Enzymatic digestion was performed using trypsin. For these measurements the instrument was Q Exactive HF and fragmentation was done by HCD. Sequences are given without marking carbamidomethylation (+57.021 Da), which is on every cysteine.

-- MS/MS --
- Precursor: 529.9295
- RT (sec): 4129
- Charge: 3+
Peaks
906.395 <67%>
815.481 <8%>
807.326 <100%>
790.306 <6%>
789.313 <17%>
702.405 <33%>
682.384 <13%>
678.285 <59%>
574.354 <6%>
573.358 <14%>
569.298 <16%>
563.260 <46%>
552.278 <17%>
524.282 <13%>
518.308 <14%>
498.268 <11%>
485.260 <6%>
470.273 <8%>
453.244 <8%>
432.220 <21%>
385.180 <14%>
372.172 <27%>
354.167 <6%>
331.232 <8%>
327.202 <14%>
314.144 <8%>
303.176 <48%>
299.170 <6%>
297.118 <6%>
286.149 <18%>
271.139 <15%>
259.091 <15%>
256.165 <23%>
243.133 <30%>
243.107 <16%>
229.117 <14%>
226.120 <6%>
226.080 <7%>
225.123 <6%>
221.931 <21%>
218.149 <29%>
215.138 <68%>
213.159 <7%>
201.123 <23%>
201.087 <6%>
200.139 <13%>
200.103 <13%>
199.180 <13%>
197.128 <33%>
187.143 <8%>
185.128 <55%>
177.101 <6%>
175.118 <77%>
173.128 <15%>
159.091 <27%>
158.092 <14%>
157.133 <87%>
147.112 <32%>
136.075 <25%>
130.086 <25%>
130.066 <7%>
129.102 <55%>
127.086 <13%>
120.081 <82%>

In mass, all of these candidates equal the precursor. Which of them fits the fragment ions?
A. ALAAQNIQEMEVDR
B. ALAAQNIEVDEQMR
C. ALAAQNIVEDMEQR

Final answer: C, ALAAQNIVEDMEQR.

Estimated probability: 0.99
Fragment assignments:
- 807.326: y6
- 157.133: a2
- 175.118: y1
- 906.395: y7
- 678.285: y5
- 185.128: b2
- 303.176: y2
- 563.260: y4
- 256.165: b3
- 201.123: int VE-28
- 432.220: y3
- 286.149: y2-17
- 789.313: y6-18
- 552.278: b6-17
- 243.107: int QN
- 569.298: b6
- 271.139: int AAQ
- 385.180: int AAQN
- 158.092: y1-17
- 327.202: b4
- 229.117: int VE
- 200.103: int AQ
- 682.384: b7
- 314.144: int AQN
- 213.159: int IV
- 790.306: y6-17
Another precursor seems to contribute: ELIEELIAK, 2+, precursor 529.31. Ions: y1 147.112, y2 218.149, b2 243.133, y3 331.232, b4 485.260, y5 573.358, y6 702.405, y7 815.481